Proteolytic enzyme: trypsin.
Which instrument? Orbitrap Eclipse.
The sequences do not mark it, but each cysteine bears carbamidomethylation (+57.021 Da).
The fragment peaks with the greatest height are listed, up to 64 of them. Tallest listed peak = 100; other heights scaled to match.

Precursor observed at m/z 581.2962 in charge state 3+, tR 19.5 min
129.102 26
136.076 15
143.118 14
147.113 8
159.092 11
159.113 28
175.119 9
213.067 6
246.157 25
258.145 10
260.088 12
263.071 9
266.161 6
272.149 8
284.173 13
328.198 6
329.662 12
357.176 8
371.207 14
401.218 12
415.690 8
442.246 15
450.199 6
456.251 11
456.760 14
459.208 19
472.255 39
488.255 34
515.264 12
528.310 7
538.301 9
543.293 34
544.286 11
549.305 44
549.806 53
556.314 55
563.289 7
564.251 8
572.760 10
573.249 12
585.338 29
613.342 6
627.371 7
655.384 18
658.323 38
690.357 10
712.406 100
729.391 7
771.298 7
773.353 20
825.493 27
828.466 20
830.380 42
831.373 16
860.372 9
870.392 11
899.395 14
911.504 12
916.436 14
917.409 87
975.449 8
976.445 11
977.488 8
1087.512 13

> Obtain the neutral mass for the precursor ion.
Computed: 1740.867 Da. Method: (m/z − 1.00728) × 3.

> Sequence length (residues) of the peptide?
Residues: 18.

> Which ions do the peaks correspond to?
y1-18 = 129.102, y1 = 147.113, int. GIS = 258.145, int. SGD = 260.088, y5(2+) = 272.149, y2 = 284.173, b4 = 328.198, y6(2+) = 329.662, y3 = 371.207, y8(2+) = 415.690, y4 = 442.246, y9-18(2+) = 450.199, b10(2+) = 456.760, y9(2+) = 459.208, b6-18 = 538.301, y5 = 543.293, b6 = 556.314, b7 = 655.384, y6 = 658.323, b8 = 712.406, y7 = 773.353, b9 = 825.493, y8 = 830.380, y9-18 = 899.395, y9 = 917.409, y11 = 1087.512

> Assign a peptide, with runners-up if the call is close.
1. KAGAEVVGISGDN[Deamidated]TASHK (0.99)

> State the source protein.
Peroxiredoxin Q, chloroplastic (KIW84_040684, A0A9D5AKE0, Pisum sativum), residues 134 to 151.

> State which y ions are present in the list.
y1, y2, y3, y4, y5, y6, y7, y8, y9 and y11.

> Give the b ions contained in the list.
b4, b6, b7, b8, b9 and b10.

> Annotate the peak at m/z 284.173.
m/z 284.173 is identified as y2, representing the last 2 residues (HK), charge 1+.